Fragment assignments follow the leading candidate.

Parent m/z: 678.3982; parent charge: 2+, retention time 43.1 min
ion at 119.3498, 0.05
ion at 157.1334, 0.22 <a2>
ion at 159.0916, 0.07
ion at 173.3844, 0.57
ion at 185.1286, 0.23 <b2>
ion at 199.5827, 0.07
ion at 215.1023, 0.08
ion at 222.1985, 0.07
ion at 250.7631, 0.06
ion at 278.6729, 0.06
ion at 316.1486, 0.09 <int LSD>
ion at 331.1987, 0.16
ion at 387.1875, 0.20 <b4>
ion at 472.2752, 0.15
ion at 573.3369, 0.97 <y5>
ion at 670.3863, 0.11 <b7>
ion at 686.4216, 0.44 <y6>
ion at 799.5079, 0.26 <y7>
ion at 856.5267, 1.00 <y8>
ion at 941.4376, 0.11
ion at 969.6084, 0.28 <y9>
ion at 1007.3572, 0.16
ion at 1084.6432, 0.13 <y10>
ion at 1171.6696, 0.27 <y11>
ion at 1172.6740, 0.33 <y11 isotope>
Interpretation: ALSDLGLIPSTLR
Probability: 0.99
Other contenders: none
Calculated monoisotopic mass: 1354.7820 Da | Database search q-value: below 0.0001 | Protein match: Leucine--tRNA ligase (leuS, A0A0D8FV22) | Species: Ferrimicrobium acidiphilum | Precursor neutral mass: 1354.782 Da | Stretches of unproven order: A1-L2, P9-R13

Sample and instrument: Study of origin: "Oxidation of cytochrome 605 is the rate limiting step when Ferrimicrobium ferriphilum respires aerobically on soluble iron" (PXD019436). The sample was obtained from Ferrimicrobium acidiphilum DSM 19497. Recorded for this sample: strain: DSM 19497; material: cells. The protein sample was treated with trypsin for digestion. The fragmentation method was HCD, and the measurements were made on Orbitrap Fusion.